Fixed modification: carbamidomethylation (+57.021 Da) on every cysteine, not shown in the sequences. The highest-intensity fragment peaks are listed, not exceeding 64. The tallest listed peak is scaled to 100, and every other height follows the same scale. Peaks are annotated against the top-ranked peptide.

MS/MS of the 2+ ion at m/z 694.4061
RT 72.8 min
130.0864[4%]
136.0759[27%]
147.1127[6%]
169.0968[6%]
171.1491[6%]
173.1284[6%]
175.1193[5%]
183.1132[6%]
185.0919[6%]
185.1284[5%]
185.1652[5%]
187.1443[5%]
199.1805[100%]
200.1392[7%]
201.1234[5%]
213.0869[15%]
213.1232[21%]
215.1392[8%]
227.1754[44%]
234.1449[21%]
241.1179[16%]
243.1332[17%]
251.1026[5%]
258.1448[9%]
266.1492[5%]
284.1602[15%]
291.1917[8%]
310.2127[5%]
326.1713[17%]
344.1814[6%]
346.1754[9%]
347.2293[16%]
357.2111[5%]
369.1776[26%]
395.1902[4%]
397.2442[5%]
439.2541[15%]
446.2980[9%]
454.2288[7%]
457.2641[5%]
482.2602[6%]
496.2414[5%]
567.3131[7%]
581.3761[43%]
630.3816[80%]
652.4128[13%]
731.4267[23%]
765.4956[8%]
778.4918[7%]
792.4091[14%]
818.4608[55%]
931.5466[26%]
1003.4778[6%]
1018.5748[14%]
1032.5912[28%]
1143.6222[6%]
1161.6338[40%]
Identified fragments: 147.1127 y1+ +K | 234.1449 y2+ +S | 347.2293 y3+ +L | 446.2980 y4+ +V | 630.3816 y6+ +PS | 731.4267 y7+ +T | 818.4608 y8+ +S | 931.5466 y9+ +L | 1032.5912 y10+ +T | 1161.6338 y11+ +E | 227.1754 b2+ +LI | 457.2641 b4+ +ET | 130.0864 y1-NH3+ | 357.2111 y7-H2O++ | 1143.6222 y11-H2O+ | 439.2541 b4-H2O+ | 199.1805 a2+ | 173.1284 int LS-CO | 183.1132 int LS-H2O | 185.0919 int PS | 187.1443 int TL-CO | 201.1234 int LS | 215.1392 int TL | 243.1332 int IE | 266.1492 int PSV-H2O | 284.1602 int PSV | 326.1713 int IET-H2O | 344.1814 int IET | 397.2442 int PSVL
Leading candidate: LIETLSTPSVLSK
Match probability: 99%
Calculated monoisotopic mass: 1386.7970 Da | Matched intensity: 65% | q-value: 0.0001 | From protein: MFP1 attachment factor 1 (KK1_009678, A0A151TTY3) | Protein's organism: Cajanus cajan

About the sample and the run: Sample from Cajanus cajan. The sample: material: leaf. Digestion of the proteins employed trypsin. The spectra were recorded on Q Exactive HF.